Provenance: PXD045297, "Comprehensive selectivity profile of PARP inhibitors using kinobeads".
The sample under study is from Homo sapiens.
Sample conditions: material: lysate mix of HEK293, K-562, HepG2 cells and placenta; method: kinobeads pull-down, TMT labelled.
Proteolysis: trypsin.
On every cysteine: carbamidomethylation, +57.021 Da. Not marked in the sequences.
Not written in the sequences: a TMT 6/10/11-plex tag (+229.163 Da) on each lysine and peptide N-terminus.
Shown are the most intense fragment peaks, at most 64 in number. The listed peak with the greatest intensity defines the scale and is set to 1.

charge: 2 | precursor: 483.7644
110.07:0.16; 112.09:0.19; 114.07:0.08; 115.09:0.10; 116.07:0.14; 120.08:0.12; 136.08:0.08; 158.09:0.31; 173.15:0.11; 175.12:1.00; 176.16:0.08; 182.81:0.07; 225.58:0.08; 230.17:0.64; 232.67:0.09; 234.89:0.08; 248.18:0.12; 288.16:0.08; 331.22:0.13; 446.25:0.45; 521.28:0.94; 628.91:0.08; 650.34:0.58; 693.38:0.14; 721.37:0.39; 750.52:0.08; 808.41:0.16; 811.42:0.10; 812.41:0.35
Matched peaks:
m/z 175.12: y1
m/z 521.28: y5
m/z 331.22: b1
m/z 446.25: b2
m/z 650.34: b4
m/z 721.37: b5
m/z 158.09: y1-17
m/z 693.38: a5
m/z 112.09: imm R-17
m/z 120.08: imm F
m/z 230.17: whole tag
Suggested sequence: TDFGAAR 0.95
Explained intensity: 71%
Cleavages seen: 5 of 6
Specificity: one end was not made by the enzyme